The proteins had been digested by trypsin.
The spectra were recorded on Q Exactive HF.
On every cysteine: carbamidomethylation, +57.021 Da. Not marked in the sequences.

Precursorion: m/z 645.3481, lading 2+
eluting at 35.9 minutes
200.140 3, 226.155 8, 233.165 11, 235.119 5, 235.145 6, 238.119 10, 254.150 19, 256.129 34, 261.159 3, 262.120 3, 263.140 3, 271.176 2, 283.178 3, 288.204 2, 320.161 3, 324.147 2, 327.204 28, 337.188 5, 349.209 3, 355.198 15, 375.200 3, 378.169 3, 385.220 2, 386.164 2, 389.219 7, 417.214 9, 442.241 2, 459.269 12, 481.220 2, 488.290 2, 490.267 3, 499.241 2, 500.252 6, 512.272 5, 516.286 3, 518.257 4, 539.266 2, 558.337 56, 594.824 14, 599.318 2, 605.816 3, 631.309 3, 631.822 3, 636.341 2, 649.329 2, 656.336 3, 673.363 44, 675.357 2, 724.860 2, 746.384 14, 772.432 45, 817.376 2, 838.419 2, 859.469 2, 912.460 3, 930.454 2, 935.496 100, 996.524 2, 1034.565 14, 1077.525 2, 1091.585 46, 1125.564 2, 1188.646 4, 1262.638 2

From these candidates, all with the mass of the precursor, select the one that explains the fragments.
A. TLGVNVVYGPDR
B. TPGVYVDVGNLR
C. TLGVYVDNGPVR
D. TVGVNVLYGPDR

Which one? B, TPGVYVDVGNLR.

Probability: 99%
Identified fragments: 235.145 internal VY-CO, 238.119 b3-H2O, 254.150 internal PGV, 256.129 b3, 263.140 internal VY, 271.176 y2-NH3, 288.204 y2, 320.161 internal GVY, 327.204 a4, 337.188 y6²⁺, 355.198 b4, 378.169 internal YVD, 385.220 y3-NH3, 417.214 internal PGVY, 442.241 y4-NH3, 459.269 y4, 490.267 a5, 500.252 b5-H2O, 516.286 internal PGVYV, 518.257 b5, 558.337 y5, 594.824 y11²⁺, 599.318 b6-H2O, 631.309 internal PGVYVD, 636.341 p-H2O²⁺, 656.336 y6-NH3, 673.363 y6, 772.432 y7, 935.496 y8, 1034.565 y9, 1091.585 y10, 1188.646 y11
Another precursor seems to contribute: LFNLWHEHLPHYTTK, charge 3, m/z 646.00; its peaks: 261.159 b2, 349.209 y3, 488.290 b4, 512.272 y4, 649.329 y5, 746.384 y6, 859.469 y7, 996.524 y8, 1077.525 b8, 1125.564 y9, 1262.638 y10